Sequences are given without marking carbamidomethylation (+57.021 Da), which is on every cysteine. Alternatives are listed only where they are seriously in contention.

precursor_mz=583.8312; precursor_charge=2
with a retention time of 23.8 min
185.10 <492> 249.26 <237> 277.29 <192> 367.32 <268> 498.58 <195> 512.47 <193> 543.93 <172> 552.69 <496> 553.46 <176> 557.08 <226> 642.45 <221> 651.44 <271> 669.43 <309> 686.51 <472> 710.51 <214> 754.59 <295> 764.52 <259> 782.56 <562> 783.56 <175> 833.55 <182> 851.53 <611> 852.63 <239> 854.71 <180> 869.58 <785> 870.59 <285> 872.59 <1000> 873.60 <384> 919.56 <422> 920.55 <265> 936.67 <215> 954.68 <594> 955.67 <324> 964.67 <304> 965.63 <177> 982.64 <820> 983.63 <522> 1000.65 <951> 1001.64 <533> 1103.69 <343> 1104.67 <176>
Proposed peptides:
- R(+10.01)QWTSLSLR(+10.01)	confident, 99%
Modifications: a heavy SILAC label on R1 and a heavy SILAC label on R9 | Calculated monoisotopic mass: 1165.6471 Da | Mass error: +0.7 ppm | Share of listed intensity explained: 63% | Bond coverage: 7 of 8 | From protein: LIM domain and actin-binding protein 1 (Lima1, Q9ERG0) | Location: 9-17 | Protein's organism: Mus musculus | Neutral mass: 1165.648 Da | Order not fixed by the main ion series: T4-S5
Peak assignments:
  872.59 y7
  1000.65 y8
  982.64 b8
  869.58 b7
  851.53 b7-H2O
  782.56 b6
  1001.64 y8 isotope
  983.63 b8 isotope
  185.10 y1
  686.51 y6
  873.60 y7 isotope
  669.43 b5
  870.59 b7 isotope
  651.44 b5-H2O
  367.32 y3-H2O
  764.52 b6-H2O
  852.63 b7-H2O isotope
  498.58 y4
  277.29 b2-H2O
  783.56 b6 isotope

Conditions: Derived from Mus musculus. Experimental condition: material: embryonic stem cells; silac mix: empty vector IP (light) vs Tet1 FLAG IP (heavy). Digestion enzyme: trypsin. The fragmentation method was CID, and the measurements were made on LTQ Orbitrap Velos. Fragments were measured at unit resolution, so match them within 0.5 m/z.